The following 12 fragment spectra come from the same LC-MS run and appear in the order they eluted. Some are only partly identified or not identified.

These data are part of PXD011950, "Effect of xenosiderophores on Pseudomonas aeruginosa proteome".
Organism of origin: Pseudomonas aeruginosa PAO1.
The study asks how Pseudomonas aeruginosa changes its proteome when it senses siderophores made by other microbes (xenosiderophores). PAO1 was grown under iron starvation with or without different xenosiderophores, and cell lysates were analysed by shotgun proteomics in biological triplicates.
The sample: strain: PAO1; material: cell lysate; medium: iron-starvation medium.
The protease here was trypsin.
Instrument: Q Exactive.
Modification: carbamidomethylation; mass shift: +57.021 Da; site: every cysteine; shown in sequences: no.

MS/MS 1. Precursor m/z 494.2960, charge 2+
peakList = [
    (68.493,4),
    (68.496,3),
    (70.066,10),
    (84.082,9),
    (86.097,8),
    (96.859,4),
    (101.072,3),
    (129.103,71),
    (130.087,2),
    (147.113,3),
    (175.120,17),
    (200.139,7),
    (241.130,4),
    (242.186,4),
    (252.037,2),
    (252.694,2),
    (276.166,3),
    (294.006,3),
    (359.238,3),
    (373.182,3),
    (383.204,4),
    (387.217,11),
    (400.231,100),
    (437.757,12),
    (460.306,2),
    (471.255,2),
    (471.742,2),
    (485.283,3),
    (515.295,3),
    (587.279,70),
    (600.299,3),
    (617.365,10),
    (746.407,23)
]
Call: LKEAAEKAK (very likely)
Assigned peaks: 147.113 = y1, 617.365 = y6, 746.407 = y7, 437.757 = y8^2, 242.186 = b2, 129.103 = y1-H2O, 130.087 = y1-NH3, 200.139 = y2-H2O, 84.082 = K-NH3 immonium, 86.097 = L/I immonium

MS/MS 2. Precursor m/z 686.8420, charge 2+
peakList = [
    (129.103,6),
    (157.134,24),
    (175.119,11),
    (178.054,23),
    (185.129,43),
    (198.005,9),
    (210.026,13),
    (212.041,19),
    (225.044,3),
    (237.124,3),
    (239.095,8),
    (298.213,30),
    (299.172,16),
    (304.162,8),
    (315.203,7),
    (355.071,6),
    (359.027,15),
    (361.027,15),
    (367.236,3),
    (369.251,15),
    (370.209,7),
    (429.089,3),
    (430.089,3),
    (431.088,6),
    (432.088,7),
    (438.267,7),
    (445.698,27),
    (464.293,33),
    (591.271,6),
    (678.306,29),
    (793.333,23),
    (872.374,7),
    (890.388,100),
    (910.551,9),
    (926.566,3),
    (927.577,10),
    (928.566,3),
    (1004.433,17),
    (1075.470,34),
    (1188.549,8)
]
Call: unknown

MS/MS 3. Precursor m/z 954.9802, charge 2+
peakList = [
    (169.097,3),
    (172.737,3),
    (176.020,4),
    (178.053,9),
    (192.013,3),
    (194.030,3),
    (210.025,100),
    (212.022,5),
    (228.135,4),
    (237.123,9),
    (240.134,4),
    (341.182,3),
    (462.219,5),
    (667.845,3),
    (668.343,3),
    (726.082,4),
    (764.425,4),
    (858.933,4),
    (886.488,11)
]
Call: no peptide assigned

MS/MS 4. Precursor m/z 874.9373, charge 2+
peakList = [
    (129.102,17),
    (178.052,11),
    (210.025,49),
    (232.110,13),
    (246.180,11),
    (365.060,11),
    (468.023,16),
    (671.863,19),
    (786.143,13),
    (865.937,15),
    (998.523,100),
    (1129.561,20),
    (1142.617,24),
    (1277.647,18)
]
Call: AVNSTFMPGEPSREVK (toss-up)
Assigned peaks: 246.180 = y2, 998.523 = y9, 1129.561 = y10, 129.102 = y1-H2O, 865.937 = prec-H2O^2

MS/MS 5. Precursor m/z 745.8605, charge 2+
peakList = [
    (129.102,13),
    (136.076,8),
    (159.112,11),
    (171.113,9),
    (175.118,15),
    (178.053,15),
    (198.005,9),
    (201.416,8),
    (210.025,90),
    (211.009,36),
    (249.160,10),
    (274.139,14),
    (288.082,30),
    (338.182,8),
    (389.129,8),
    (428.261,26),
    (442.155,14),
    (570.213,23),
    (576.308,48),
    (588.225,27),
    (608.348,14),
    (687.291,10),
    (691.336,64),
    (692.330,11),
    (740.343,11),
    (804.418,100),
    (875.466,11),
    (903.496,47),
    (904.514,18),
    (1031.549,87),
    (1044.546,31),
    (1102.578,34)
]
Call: unassigned

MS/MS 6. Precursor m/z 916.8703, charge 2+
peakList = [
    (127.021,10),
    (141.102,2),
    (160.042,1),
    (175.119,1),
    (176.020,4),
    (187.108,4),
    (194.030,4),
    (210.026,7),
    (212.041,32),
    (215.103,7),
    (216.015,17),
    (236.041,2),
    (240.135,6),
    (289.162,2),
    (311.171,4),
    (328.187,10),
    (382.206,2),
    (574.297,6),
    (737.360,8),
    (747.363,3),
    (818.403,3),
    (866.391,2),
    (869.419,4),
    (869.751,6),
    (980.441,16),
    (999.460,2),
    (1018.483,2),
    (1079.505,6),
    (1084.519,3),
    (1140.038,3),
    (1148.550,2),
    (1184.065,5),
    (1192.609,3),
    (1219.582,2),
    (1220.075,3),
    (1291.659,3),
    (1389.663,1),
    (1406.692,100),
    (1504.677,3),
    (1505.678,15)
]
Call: unidentified
Several fragments fit a peptide of similar m/z: AAPAAAQAVAQGHDKLDDEAAGSVEEAR (3+, m/z 916.78): 175.119 = y1, 240.135 = b3, 311.171 = b4, 382.206 = b5, 747.363 = y7, 818.403 = y8, 1018.483 = y10

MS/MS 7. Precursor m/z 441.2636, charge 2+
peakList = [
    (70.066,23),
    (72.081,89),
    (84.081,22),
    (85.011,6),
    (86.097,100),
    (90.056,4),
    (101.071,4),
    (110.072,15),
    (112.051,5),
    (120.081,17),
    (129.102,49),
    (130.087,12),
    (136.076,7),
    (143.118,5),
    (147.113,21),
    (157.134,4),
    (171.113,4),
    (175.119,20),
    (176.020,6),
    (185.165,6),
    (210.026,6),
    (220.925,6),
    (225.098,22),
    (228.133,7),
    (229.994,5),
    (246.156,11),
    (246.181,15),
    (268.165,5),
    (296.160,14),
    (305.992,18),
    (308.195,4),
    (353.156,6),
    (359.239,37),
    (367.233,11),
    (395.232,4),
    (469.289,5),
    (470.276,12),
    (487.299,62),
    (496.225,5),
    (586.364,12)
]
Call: (-17.03)-QALVQLAR (likely)
Assigned peaks: 175.119 = y1, 246.156 = y2, 359.239 = y3, 487.299 = y4, 586.364 = y5, 296.160 = b3, 395.232 = b4, 469.289 = y4-H2O, 470.276 = y4-NH3, 268.165 = a3, 367.233 = a4, 228.133 = int. VQ, 72.081 = V immonium, 86.097 = L/I immonium, 101.071 = Q immonium

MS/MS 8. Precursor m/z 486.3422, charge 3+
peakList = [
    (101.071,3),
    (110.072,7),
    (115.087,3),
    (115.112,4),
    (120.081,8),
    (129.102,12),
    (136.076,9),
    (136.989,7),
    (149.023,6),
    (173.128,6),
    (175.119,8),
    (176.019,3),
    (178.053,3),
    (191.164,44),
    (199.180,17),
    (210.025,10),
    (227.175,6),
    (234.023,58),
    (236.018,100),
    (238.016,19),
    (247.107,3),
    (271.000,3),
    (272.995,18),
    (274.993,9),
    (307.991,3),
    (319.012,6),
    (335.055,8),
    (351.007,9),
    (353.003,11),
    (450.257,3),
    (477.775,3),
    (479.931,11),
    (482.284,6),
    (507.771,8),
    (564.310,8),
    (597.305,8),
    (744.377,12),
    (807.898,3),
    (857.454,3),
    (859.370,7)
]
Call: none found

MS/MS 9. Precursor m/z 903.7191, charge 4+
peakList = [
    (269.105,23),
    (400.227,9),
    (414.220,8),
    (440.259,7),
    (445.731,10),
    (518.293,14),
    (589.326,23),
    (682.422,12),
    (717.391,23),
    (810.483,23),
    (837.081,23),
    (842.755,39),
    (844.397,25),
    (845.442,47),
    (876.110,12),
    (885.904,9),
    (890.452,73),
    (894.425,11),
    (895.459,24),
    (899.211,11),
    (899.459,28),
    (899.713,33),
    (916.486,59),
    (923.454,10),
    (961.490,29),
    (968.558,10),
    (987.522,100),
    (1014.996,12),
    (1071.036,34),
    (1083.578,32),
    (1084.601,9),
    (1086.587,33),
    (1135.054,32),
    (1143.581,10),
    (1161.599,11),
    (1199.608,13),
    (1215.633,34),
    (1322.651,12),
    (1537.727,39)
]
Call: no peptide assigned

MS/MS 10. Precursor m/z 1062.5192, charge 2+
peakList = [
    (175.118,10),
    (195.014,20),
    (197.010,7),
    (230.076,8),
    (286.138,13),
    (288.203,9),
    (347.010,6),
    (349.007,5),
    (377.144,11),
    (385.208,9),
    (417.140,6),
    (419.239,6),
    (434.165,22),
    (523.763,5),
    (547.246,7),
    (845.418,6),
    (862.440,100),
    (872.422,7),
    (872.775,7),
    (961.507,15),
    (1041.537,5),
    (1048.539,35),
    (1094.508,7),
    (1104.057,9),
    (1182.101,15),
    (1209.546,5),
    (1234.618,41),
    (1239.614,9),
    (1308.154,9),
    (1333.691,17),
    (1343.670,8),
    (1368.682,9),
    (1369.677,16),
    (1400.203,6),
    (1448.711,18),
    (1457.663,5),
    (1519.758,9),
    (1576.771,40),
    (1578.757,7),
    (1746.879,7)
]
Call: not identified

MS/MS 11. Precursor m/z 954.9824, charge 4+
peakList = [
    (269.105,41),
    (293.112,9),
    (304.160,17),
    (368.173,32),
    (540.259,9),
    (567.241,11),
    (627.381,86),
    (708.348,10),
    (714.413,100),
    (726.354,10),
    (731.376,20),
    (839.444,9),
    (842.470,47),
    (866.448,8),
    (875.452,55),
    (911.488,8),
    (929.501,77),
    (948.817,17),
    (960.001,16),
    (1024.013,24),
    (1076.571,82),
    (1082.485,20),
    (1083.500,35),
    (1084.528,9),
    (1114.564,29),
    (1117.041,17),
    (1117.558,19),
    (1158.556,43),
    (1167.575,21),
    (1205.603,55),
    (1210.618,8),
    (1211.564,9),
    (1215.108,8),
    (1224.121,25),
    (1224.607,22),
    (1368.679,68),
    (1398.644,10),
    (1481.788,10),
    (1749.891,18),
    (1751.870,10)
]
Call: no reliable match
Several fragments fit a peptide of similar m/z: MHVATSVIEDQPLRATPAEGETLYEFSQSPLLER (4+, m/z 954.48): 269.105 = b2, 304.160 = y2, 368.173 = b3, 540.259 = b5, 627.381 = y5, 714.413 = y6, 839.444 = b8, 842.470 = y7, 929.501 = y8, 1076.571 = y9, 1368.679 = y11, 1749.891 = b16

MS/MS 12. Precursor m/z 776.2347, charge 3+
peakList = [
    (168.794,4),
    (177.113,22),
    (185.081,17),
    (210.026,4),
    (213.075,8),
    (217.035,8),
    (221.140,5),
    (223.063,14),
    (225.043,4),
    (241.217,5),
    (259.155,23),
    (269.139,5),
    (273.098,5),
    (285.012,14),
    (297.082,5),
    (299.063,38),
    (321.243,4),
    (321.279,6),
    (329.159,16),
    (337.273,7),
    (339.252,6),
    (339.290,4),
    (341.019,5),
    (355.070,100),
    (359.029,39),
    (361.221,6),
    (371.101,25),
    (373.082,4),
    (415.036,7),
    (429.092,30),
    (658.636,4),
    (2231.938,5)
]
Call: none found